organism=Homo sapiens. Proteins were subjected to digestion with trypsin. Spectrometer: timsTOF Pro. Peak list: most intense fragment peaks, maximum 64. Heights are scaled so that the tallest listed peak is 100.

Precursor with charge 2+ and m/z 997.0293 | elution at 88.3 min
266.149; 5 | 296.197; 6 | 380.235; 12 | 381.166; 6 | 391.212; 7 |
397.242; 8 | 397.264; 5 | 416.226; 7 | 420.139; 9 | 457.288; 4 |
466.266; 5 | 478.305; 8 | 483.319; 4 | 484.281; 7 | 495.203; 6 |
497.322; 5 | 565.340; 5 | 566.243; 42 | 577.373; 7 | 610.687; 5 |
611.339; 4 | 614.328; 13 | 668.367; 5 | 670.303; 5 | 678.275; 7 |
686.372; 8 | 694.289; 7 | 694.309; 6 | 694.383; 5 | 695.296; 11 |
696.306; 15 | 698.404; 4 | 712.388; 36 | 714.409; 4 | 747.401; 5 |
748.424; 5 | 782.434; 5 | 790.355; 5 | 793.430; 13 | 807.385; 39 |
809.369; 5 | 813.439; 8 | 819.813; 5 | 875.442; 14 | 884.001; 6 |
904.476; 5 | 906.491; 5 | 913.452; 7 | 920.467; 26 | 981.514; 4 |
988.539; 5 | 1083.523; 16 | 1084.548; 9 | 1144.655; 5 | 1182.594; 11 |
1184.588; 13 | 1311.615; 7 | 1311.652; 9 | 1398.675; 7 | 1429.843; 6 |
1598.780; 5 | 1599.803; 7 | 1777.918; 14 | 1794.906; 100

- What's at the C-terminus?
  Lysine, symbol K.

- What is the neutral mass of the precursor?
  In daltons, 1992.044, from (m/z − 1.00728) × 2.

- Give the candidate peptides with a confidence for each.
  VVPVSLSEVYLLQC[Propionamide]NMK
Confidence: 0.99

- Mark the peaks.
  296.20 = b3+, 397.24 = PVSL internal, 420.14 = C[Propionamide]NM internal, 566.24 = y4+, 577.37 = b6-H2O+, 694.31 = y5+, 790.36 = y6-NH3+, 793.43 = b8-H2O+, 807.39 = y6+, 920.47 = y7+, 1083.52 = y8+, 1182.59 = y9+, 1311.65 = y10+, 1398.68 = y11+, 1598.78 = y13+, 1777.92 = y15-NH3+, 1794.91 = y15+

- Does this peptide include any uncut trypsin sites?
  Zero.

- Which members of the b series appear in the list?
  b3.

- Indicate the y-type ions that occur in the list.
  y4, y5, y6, y7, y8, y9, y10, y11, y13 and y15.